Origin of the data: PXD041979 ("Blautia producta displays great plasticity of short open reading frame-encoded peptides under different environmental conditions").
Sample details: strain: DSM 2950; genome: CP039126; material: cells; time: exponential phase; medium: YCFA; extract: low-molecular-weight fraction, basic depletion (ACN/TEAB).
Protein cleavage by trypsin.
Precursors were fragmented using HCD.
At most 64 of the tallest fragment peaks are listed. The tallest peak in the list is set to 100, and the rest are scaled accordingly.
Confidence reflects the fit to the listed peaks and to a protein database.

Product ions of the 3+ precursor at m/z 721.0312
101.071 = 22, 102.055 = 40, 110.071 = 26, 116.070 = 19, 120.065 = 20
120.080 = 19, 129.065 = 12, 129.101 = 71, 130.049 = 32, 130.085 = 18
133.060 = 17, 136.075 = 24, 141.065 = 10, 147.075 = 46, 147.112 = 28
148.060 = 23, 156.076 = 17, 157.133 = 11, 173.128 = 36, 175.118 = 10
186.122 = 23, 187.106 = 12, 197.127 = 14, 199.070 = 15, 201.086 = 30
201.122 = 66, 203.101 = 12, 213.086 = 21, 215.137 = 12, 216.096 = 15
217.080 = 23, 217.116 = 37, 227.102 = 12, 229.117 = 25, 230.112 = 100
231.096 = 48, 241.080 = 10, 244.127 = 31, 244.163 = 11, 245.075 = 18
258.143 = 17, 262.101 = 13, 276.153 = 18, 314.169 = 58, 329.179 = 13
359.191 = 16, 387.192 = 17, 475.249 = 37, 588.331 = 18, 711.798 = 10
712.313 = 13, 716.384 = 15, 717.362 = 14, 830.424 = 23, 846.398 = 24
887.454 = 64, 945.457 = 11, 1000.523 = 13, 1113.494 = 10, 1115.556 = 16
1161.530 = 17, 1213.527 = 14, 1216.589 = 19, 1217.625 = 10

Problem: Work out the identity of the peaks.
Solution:
- imm. Q, 101.071
- imm. E, 102.055
- y1-H2O, 129.101
- y1-NH3, 130.085
- y1, 147.112
- y2-H2O, 258.143
- y2, 276.153
- internal TVQ, 329.179
- internal KET, 359.191
- y3-NH3, 387.192
- y4, 475.249
- y5, 588.331
- y6, 716.384
- b6, 717.362
- y7, 830.424
- b7, 846.398
- y8, 887.454
- b8, 945.457
- y9, 1000.523
- y10, 1115.556
- b10, 1161.530
- y11, 1216.589

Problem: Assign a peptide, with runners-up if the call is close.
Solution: MKETVQEVTDLGNQLAQEK
Assignment confidence: 99%

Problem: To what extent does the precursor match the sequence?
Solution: Calc. m/z 721.0317, error -0.7 ppm.

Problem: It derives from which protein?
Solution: NlpC/P60 domain-containing protein (GXM18_19230, A0ABX6JF93), residues 161 to 179.

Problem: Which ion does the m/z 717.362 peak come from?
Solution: Ion: b6. m/z: 717.362. Corresponds to the first 6 residues (MKETVQ), charge 1+.

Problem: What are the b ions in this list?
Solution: b6, b7, b8 and b10.